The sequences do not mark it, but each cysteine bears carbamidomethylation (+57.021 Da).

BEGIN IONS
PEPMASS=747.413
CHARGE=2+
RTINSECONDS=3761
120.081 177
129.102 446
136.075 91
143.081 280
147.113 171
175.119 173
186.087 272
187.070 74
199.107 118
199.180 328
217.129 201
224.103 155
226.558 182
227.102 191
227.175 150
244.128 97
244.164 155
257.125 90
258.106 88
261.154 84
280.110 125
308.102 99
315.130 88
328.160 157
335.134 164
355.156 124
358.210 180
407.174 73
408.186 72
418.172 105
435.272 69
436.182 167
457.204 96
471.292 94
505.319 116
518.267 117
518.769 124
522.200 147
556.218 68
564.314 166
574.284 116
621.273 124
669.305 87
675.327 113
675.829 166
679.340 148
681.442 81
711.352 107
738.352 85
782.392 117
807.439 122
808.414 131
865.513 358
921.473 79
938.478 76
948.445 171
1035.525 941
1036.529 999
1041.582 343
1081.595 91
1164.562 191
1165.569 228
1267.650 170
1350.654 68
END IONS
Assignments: [(147.113, "y1+"), (358.210, "y4+"), (471.292, "y5+"), (865.513, "y9+"), (1081.595, "y11+"), (1267.650, "y13+"), (227.175, "b2+"), (129.102, "y1-H2O+"), (199.180, "a2+")]
What it could be:
1. ILGETDPSPIIGPGK: probable
Share of listed intensity explained: 18%
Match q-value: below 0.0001
Taxon: Fervidobacterium pennivorans
Precursor neutral mass: 1492.811 Da
Termini: one end was not made by the enzyme
Order not fixed by the main ion series: G3-E4, T5-D6, P7-I10, G12-G14

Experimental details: Origin (species): Fervidobacterium pennivorans DSM 9078. Sample details: strain: DSM 9078; genome: CP003260. Enzyme used for proteolysis: trypsin. The experiment used Orbitrap Exploris 480 as its mass spectrometer.